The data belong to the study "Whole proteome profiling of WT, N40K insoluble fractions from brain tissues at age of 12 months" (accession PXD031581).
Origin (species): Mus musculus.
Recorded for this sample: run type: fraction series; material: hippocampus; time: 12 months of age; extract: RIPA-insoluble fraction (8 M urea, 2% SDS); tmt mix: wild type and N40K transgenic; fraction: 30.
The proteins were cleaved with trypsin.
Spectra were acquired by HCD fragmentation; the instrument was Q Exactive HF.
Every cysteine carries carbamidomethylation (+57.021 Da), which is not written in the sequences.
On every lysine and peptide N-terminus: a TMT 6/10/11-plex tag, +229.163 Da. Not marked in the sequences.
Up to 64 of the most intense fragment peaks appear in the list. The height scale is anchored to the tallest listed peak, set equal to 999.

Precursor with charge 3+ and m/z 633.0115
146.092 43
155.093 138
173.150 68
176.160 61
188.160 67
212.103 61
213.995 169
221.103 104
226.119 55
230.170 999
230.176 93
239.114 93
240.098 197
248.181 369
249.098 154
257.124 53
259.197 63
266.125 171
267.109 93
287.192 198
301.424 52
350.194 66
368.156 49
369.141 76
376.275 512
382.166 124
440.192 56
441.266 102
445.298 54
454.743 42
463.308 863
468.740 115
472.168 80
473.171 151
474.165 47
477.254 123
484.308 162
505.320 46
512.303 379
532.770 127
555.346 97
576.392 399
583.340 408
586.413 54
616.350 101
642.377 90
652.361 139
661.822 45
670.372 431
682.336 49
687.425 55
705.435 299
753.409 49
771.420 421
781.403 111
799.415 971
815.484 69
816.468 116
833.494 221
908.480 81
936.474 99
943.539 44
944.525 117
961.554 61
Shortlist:
#1 GPGAASEHQQEISK, high, 99%
Elemental formula: C75[13C]8H135N21[15N]2O27
Theoretical neutral mass: 1896.0107 Da
Precursor error: +1.0 ppm
Explained intensity: 77%
Cleavages seen: 12 of 13
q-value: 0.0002
Protein: Serine/threonine-protein kinase MRCK beta (Cdc42bpb, Q7TT50)
Residues: 672-685
Protein's organism: Mus musculus
Order not fixed by the main ion series: P2-G3
Assignments: int(PGA) at 226.119; intact tag at 230.170; int(EH-CO) at 239.114; int(EH-H2O) at 249.098; int(QQ) at 257.124; a1+ at 259.197; int(HQ) at 266.125; int(EH) at 267.109; b1+ at 287.192; y1+ at 376.275; b3+ at 441.266; y2-H2O+ at 445.298; y2+ at 463.308; b8++ at 468.740; a4+ at 484.308; b4+ at 512.303; b9++ at 532.770; a5+ at 555.346; y3+ at 576.392; b5+ at 583.340; a6+ at 642.377; b6-H2O+ at 652.361; b6+ at 670.372; y4-H2O+ at 687.425; y4+ at 705.435; a7+ at 771.420; b7-H2O+ at 781.403; b7+ at 799.415; y5-H2O+ at 815.484; y5-NH3+ at 816.468; y5+ at 833.494; a8+ at 908.480; b8+ at 936.474; y6-H2O+ at 943.539; y6-NH3+ at 944.525; y6+ at 961.554